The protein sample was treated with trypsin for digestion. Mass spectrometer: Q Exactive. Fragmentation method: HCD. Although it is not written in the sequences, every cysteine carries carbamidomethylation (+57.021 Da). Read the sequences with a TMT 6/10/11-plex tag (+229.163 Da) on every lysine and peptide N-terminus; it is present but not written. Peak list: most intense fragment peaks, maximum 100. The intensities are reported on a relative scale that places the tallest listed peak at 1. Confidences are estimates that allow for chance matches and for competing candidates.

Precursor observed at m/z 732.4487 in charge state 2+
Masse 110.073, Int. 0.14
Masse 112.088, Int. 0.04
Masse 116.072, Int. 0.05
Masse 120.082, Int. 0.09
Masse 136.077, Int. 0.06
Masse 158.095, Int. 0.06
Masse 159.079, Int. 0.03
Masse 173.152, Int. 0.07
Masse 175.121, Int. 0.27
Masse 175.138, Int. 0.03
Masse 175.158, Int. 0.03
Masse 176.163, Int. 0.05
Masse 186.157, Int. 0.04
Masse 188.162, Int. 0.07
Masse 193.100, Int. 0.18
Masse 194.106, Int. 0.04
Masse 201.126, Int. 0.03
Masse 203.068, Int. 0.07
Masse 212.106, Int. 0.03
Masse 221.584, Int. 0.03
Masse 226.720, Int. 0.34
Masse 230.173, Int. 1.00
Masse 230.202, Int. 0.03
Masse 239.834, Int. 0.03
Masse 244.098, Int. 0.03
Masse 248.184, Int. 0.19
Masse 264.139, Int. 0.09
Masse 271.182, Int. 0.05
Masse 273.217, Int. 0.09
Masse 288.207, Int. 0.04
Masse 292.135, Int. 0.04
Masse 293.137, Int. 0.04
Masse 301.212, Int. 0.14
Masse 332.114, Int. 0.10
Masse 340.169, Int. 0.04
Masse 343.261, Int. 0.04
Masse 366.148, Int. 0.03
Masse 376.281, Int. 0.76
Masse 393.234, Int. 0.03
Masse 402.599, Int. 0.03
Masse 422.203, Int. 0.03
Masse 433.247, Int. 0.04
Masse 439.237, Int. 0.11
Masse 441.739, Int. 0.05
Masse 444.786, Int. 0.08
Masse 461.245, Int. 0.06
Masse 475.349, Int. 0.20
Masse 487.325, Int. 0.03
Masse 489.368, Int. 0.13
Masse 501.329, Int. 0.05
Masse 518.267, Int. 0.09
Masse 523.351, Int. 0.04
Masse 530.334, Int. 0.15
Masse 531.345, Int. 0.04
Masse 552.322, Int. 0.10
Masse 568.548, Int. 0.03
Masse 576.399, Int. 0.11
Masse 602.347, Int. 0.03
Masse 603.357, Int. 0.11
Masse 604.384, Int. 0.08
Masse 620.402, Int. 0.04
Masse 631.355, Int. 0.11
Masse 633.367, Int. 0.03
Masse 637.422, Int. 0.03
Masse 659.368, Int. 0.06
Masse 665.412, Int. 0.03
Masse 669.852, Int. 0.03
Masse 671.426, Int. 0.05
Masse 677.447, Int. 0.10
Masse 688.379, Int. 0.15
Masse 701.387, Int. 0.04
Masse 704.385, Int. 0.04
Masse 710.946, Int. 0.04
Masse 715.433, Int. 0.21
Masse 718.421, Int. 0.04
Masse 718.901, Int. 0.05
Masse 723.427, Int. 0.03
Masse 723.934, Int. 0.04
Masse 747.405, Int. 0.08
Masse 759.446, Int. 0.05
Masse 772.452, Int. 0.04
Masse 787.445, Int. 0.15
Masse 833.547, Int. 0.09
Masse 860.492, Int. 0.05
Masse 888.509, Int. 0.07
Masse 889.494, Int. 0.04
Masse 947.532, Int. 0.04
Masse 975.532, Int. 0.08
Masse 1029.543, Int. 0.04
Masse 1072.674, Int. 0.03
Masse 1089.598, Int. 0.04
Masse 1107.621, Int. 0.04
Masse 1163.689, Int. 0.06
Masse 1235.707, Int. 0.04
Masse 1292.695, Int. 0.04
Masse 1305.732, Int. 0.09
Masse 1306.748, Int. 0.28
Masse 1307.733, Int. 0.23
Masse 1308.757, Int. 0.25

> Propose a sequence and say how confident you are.
1. ACGLGVTSIK (confidence 99%)

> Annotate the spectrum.
intact tag	230.173
y1	376.281
b6	787.445
b5	688.379
b1	301.212
y2	489.368
b4	631.355
y3	576.399
a4	603.357
y4	677.447
a1	273.217
b3	518.267
y6	833.547
b8	975.532
b7	888.509
b2	461.245
y9	1163.689
a7	860.492
a6	759.446
precursor-17^2+	723.934
a8	947.532
a2	433.247

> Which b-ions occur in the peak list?
b1, b2, b3, b4, b5, b6, b7 and b8.

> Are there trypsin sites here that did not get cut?
None.